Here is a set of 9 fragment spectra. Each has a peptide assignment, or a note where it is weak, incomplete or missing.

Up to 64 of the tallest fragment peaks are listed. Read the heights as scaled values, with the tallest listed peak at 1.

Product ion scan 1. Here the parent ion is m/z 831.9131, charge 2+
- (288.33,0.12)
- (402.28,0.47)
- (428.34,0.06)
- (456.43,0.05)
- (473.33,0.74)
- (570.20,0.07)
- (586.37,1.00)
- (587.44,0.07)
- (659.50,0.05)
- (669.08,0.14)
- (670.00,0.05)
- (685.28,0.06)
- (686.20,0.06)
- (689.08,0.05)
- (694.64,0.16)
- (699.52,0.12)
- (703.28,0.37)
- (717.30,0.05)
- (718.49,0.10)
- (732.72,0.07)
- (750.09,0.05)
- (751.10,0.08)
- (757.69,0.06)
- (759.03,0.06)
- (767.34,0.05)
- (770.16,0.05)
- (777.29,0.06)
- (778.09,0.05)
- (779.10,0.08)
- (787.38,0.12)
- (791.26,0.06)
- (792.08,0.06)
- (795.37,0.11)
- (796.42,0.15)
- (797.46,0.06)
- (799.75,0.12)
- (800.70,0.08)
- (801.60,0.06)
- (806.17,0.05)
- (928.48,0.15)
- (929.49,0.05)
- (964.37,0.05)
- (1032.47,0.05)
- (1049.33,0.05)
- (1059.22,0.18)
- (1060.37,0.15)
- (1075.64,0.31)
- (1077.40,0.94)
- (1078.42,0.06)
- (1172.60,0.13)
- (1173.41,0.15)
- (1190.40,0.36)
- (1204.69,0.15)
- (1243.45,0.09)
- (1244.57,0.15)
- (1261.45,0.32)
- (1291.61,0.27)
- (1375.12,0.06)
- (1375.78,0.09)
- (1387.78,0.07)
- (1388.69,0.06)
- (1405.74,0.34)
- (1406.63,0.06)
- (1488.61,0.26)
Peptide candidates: {"[Carbamidomethyl]-SLNSEM[Oxidation]DNILANLR": "favoured"}
Fragment annotation: 288.33: y2, 402.28: y3, 473.33: y4, 570.20: b5-H2O, 586.37: y5, 587.44: y5 M+1, 694.64: y12-H2O++, 699.52: y6, 703.28: y12++, 717.30: b6-H2O, 718.49: b6-NH3, 751.10: y13-H2O++, 796.42: y7-NH3, 797.46: y7-NH3 M+1, 928.48: y8, 929.49: y8 M+1, 964.37: b8, 1075.64: y9, 1077.40: b9, 1078.42: b9 M+1, 1172.60: b10-H2O, 1173.41: b10-NH3, 1190.40: b10, 1204.69: y10, 1243.45: b11-H2O, 1244.57: b11-NH3, 1261.45: b11, 1291.61: y11, 1375.78: b12, 1387.78: y12-H2O, 1405.74: y12, 1406.63: y12 M+1, 1488.61: b13

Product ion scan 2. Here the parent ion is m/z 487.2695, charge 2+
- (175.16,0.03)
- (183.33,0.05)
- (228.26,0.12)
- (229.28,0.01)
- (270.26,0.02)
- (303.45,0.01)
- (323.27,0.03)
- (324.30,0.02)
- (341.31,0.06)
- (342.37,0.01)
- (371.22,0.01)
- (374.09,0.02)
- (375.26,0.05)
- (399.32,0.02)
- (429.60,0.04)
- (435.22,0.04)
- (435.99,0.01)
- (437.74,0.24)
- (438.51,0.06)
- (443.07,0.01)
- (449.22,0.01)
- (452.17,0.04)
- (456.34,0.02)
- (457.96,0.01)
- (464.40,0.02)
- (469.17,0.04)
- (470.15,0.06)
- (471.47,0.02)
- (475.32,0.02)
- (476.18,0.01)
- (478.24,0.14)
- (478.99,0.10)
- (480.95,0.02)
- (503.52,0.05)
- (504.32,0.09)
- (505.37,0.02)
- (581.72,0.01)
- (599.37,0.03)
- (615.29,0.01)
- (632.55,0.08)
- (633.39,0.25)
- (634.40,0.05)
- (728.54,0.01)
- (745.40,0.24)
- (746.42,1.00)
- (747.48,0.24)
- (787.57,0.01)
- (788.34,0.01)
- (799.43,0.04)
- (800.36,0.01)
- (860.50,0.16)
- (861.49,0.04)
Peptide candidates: {"VKLEEAQ[Deamidated]R": "probable"}
PTMs: deamidation on Q7 | Theoretical neutral mass: 972.5240 Da | Mass error: +0.4 ppm
Fragment annotation: 175.16: y1, 228.26: b2, 323.27: b3-H2O, 341.31: b3, 375.26: y3, 437.74: y7++, 478.24: precursor-H2O++, 504.32: y4, 505.37: y4 M+1, 599.37: b5, 633.39: y5, 634.40: y5 M+1, 746.42: y6, 747.48: y6 M+1, 799.43: b7, 800.36: b7 M+1

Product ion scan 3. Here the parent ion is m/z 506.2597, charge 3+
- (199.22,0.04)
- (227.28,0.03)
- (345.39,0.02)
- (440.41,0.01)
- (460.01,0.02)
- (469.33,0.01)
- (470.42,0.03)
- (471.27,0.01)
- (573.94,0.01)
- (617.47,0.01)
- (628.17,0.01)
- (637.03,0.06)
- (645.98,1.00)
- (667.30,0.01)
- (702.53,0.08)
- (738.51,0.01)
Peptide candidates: {"LLGSLDIDHN[Deamidated]QYK": "uncertain", "LLGSLDIDHNQ[Deamidated]YK": "outside chance"}
The doubt is over which residue is modified.
Fragment annotation (best match): 199.22: a2, 227.28: b2, 460.01: y7++, 637.03: y11-H2O++, 645.98: y11++, 702.53: y12++

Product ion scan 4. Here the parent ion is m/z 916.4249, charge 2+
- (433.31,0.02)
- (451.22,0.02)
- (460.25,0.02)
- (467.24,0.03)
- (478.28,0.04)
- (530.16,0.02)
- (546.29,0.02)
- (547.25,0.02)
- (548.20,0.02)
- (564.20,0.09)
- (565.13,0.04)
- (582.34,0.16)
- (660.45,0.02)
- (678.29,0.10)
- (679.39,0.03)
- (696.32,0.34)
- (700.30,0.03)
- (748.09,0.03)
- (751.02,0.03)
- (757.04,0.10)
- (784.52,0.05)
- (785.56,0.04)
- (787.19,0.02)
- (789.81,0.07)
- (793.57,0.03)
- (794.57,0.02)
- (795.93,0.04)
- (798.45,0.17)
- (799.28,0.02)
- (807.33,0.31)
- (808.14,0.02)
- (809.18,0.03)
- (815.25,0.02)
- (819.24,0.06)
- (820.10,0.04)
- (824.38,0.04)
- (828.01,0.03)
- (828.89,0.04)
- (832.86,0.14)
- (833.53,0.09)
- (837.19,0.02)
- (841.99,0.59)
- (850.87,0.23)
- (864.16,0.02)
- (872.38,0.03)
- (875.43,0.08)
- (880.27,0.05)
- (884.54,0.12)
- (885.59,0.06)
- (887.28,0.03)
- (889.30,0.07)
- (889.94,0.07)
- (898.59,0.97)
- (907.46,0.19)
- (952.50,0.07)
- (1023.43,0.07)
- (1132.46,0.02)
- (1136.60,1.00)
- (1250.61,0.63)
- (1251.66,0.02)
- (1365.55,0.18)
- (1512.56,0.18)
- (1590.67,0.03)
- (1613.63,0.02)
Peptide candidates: {"[Carbamidomethyl]-AISEELDHALNDM[Oxidation]TSI": "favoured"}
Fragment annotation: 467.24: y4, 564.20: y5-H2O, 565.13: y5-H2O M+1, 582.34: y5, 678.29: y6-H2O, 696.32: y6, 700.30: b6, 757.04: b13++, 795.93: y14++, 798.45: b14-H2O++ or b7-NH3, 807.33: b14++, 815.25: b7, 841.99: b15-H2O++, 850.87: b15++, 907.46: precursor-H2O++, 952.50: b8, 1023.43: b9, 1132.46: y10, 1136.60: b10, 1250.61: b11, 1251.66: b11 M+1, 1365.55: b12, 1512.56: b13, 1590.67: y14, 1613.63: b14

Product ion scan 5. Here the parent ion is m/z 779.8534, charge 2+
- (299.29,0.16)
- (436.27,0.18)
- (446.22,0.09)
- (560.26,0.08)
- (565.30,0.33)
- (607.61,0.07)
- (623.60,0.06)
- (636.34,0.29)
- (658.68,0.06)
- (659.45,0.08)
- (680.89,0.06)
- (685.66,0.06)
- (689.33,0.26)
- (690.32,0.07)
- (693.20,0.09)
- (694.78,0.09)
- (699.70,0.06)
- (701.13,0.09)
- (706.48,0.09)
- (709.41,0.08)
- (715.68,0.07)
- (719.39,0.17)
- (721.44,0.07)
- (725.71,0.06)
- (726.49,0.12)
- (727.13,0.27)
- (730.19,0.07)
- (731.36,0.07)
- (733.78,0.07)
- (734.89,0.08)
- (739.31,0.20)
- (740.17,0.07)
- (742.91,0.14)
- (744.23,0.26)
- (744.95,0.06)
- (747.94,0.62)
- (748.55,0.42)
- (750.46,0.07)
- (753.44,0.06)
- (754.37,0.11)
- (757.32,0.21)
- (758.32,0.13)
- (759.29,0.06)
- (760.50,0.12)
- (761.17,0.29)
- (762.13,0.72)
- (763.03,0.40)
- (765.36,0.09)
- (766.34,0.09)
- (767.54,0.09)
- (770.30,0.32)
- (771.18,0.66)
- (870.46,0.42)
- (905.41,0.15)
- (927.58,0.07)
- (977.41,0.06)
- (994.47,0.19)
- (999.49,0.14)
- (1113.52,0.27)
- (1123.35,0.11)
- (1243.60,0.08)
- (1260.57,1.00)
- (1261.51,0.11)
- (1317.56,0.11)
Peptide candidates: {"[Carbamidomethyl]-IQFNESFAEM[Oxidation]NR": "probable"}
PTMs: carbamidomethylation on the N-terminus and oxidation on M10 | Theoretical neutral mass: 1557.6882 Da | Mass error: +2.6 ppm
Fragment annotation: 299.29: b2, 436.27: y3, 446.22: b3, 560.26: b4, 565.30: y4, 636.34: y5, 689.33: b5, 690.32: b5 M+1, 694.78: y11++, 765.36: y6-H2O, 766.34: y6-NH3, 771.18: precursor-H2O++, 870.46: y7, 905.41: b7-H2O, 977.41: b8-NH3, 994.47: b8, 999.49: y8, 1113.52: y9, 1243.60: y10-NH3, 1260.57: y10, 1261.51: y10 M+1

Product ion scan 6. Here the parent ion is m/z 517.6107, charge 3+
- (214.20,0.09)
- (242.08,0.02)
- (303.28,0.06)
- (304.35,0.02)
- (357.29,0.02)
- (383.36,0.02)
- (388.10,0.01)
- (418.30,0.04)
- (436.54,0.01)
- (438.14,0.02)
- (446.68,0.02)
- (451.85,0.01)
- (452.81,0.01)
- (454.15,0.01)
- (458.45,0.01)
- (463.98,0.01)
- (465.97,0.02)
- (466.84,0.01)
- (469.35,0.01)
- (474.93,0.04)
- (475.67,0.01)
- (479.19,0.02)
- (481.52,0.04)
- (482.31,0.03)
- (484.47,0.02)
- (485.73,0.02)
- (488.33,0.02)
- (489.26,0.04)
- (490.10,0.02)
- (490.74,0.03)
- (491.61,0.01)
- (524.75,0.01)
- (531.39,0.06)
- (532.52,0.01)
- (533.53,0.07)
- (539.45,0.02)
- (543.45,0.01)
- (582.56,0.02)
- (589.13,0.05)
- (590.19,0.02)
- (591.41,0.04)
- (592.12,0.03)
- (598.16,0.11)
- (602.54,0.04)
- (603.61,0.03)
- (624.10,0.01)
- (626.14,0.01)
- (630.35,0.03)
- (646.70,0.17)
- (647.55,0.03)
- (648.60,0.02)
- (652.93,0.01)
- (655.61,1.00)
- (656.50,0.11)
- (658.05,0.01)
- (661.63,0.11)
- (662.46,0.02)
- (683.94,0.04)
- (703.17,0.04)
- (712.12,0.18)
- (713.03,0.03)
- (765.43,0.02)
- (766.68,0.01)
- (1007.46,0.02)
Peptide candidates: {"[Carbamidomethyl]-ALDEATKYALDRK": "probable"}
PTMs: carbamidomethylation on the N-terminus | Theoretical neutral mass: 1549.8100 Da | Mass error: +0.2 ppm
Fragment annotation: 214.20: a2, 303.28: y2, 383.36: y6++, 418.30: y3, 531.39: y4, 532.52: y4 M+1, 533.53: y9++, 598.16: y10++, 602.54: y5, 646.70: y11-H2O++ or y11-NH3++, 655.61: y11++, 712.12: y12++, 765.43: y6

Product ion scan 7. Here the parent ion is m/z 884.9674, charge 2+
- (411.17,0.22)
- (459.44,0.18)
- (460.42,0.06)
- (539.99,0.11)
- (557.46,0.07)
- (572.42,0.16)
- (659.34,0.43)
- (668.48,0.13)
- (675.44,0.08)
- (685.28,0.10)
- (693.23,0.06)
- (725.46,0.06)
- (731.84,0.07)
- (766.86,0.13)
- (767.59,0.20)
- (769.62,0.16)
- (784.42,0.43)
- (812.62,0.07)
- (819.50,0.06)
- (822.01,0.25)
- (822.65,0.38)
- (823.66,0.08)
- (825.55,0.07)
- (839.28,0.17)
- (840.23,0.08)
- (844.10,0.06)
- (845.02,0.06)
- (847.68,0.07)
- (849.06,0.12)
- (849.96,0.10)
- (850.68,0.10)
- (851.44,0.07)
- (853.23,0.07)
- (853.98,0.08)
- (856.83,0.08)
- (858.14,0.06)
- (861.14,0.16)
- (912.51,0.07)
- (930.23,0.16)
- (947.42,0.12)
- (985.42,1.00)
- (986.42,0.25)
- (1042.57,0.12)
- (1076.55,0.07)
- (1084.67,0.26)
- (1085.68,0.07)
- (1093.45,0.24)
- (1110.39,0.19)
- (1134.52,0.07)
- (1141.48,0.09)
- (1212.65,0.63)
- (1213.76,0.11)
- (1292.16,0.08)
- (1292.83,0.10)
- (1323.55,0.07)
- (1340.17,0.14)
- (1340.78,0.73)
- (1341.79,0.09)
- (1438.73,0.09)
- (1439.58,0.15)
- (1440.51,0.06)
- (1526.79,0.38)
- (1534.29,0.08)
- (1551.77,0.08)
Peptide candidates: {"[Carbamidomethyl]-GQSVQQVYYSIGALAK": "outside chance"}
Fragment annotation: 411.17: b4-H2O, 459.44: y5, 460.42: y5 M+1, 557.46: b5, 572.42: y6, 659.34: y7, 668.48: b6-NH3, 685.28: b6, 784.42: b7, 822.65: y8, 823.66: y8 M+1, 947.42: b8, 985.42: y9, 986.42: y9 M+1, 1084.67: y10, 1085.68: y10 M+1, 1093.45: b9-NH3, 1110.39: b9, 1212.65: y11, 1213.76: y11 M+1, 1323.55: y12-NH3, 1340.78: y12, 1341.79: y12 M+1, 1438.73: b13, 1439.58: y13, 1440.51: y13 M+1, 1526.79: y14, 1551.77: b14

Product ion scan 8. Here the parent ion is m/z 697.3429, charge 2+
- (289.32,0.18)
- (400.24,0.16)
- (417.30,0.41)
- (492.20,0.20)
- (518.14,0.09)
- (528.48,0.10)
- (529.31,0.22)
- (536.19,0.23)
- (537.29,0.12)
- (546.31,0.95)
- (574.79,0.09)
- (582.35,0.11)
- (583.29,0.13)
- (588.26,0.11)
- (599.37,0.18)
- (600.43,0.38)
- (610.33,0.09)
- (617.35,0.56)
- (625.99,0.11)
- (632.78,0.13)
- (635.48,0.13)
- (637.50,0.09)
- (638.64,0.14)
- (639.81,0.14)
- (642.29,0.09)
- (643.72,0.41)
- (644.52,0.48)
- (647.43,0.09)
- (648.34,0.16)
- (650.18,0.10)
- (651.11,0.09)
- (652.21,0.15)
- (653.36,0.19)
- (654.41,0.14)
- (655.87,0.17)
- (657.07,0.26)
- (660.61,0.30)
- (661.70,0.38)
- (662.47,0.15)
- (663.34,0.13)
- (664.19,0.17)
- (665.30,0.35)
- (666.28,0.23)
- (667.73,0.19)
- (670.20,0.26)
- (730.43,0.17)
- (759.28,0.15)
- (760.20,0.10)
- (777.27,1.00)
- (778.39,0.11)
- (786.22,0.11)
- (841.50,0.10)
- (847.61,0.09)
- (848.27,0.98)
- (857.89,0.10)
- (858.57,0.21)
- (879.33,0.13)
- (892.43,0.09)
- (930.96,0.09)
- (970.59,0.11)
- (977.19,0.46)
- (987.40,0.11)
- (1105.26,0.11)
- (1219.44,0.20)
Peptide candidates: {"N[Deamidated]QYEQLAEKNR": "secure"}
PTMs: deamidation on N1 | Theoretical neutral mass: 1392.6634 Da | Mass error: +5.7 ppm
Fragment annotation: 289.32: y2, 400.24: y3-NH3, 417.30: y3, 518.14: b4-H2O, 529.31: y4-NH3, 536.19: b4, 546.31: y4, 599.37: y5-H2O, 617.35: y5, 664.19: b5, 730.43: y6, 759.28: b6-H2O, 777.27: b6, 778.39: b6 M+1, 841.50: y7-NH3, 848.27: b7, 858.57: y7, 977.19: b8, 987.40: y8, 1219.44: b10

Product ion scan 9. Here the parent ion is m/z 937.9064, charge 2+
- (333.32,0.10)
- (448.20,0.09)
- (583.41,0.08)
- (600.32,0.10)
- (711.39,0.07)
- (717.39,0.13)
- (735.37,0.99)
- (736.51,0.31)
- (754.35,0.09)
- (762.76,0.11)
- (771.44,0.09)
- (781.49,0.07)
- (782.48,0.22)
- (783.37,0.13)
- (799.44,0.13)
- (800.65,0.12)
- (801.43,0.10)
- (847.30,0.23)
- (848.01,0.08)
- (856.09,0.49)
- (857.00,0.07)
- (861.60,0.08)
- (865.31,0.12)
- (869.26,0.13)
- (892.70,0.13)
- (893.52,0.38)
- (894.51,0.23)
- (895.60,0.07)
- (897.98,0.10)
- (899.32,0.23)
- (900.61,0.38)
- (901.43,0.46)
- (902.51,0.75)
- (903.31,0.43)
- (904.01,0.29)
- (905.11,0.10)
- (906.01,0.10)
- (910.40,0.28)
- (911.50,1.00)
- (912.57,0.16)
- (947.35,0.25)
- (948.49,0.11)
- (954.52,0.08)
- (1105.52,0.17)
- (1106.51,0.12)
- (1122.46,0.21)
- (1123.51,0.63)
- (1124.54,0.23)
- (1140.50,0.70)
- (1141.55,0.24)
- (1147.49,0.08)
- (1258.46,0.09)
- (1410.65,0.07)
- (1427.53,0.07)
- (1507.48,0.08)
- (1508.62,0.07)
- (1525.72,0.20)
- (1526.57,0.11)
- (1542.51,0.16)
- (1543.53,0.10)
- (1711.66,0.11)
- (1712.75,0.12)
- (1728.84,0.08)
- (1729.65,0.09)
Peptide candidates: {"[Carbamidomethyl]-QREEQAEPDGTEDADK": "outside chance", "QREE[Carbamidomethyl]QAEPDGTEDADK": "outside chance", "QRE[Carbamidomethyl]EQAEPDGTEDADK": "outside chance"}
The doubt is over which residue is modified.
Fragment annotation (best match): 333.32: y3, 448.20: y4, 583.41: b4-NH3, 600.32: b4, 711.39: b5-NH3, 717.39: y7-H2O, 735.37: y7, 736.51: y7 M+1, 771.44: a6, 781.49: b6-H2O, 782.48: b6-NH3, 783.37: b6-NH3 M+1, 799.44: b6, 910.40: b7-H2O, 911.50: b7-NH3, 912.57: b7-NH3 M+1, 947.35: y9, 948.49: y9 M+1, 1122.46: b9-H2O, 1123.51: b9-NH3, 1124.54: b9-NH3 M+1, 1140.50: b9, 1141.55: b9 M+1, 1147.49: y11, 1258.46: y12-NH3, 1410.65: b12-NH3, 1427.53: b12, 1525.72: b13-NH3, 1526.57: b13-NH3 M+1, 1542.51: b13, 1543.53: b13 M+1, 1711.66: b15-NH3, 1712.75: b15-NH3 M+1, 1728.84: b15, 1729.65: b15 M+1

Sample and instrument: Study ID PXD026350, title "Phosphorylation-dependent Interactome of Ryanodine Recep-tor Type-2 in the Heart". This one is from Mus musculus. The study maps proteins that bind the cardiac ryanodine receptor RyR2 in mouse ventricles and asks how phosphorylation at serine 2814 changes these interactions. Wild-type ventricular lysates were pulled down with anti-RyR2 antibody, IgG isotype control or beads only. Parallel anti-RyR2 pull-downs were done from wild-type, S2814A (non-phosphorylatable) and S2814D (phosphomimetic) knock-in mice. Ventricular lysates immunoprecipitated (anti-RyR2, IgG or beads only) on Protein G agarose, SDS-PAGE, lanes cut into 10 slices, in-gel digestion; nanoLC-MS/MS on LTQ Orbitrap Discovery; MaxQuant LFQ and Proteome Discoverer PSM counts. Conditions of this sample: material: heart ventricle lysate; treatment: no antibody (beads only). Proteolysis: trypsin. The peptide ions were fragmented by CID; the mass spectrometer was LTQ Orbitrap Discovery. MS2 resolution: low (0.5 m/z tolerance).